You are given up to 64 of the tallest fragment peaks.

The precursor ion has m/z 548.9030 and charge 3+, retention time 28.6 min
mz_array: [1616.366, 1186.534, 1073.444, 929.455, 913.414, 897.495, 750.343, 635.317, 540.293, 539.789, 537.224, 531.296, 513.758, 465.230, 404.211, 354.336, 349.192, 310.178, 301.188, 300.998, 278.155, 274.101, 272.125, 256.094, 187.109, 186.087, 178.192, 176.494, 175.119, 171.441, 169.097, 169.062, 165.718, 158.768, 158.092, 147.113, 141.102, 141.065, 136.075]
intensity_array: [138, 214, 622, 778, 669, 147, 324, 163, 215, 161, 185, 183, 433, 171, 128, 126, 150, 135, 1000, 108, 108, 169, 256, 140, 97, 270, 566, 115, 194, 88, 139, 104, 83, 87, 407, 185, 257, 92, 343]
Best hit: NADGTIC[Carbamidomethyl]YDSTHYK (confidence 0.99)
Chemical formula: C69H101N19O26S | Monoisotopic mass: 1643.6886 Da | Precursor mass error: -0.9 ppm | Intensity explained: 37% | Cleavages seen: 8 of 13 | From protein: Aldo-keto reductase family 1 member A1 (AKR1A1, P14550) | Residues: 128-141
Peak assignments: y_1 (147.113); y_2 (310.178); y_5 (635.317); y_6 (750.343); y_7 (913.414); y_8 (1073.444); y_8++ (537.224); y_9 (1186.534); b_2 (186.087); b_2-NH3 (169.062); a_2 (158.092); imm Y (136.075)

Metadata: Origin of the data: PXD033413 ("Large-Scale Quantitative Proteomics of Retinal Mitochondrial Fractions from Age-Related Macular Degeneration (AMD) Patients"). The sample material stems from Homo sapiens. Enzyme: trypsin. Acquired on Orbitrap Fusion Lumos.